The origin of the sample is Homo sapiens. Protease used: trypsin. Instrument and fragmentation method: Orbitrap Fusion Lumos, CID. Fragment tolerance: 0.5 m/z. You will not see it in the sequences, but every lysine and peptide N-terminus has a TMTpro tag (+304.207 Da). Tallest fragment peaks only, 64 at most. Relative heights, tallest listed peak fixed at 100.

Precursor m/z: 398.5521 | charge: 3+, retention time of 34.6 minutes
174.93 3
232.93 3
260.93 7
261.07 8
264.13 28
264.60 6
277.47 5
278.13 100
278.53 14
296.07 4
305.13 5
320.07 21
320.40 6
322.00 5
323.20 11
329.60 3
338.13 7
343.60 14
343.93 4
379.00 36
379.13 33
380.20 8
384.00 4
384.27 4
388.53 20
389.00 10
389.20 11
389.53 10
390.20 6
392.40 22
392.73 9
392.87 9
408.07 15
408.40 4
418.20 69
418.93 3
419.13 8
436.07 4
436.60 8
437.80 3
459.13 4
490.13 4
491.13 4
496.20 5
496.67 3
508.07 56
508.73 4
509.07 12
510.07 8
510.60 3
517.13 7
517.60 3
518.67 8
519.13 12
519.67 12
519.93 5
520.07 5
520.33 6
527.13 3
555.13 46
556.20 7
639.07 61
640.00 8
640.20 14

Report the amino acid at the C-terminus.
R, arginine.

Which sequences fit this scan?
LHMEGFR
Reliability: 99%

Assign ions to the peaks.
m/z 174.93: y1
m/z 322.00: y2
m/z 379.00: y3
m/z 508.07: y4
m/z 639.07: y5
m/z 320.07: y5++
m/z 388.53: y6++
m/z 418.20: b1
m/z 555.13: b2
m/z 278.13: b2++
m/z 343.60: b3++
m/z 408.07: b4++
m/z 436.60: b5++
m/z 392.40: p-H2O+++
m/z 556.20: b2 13C
m/z 640.00: y5 13C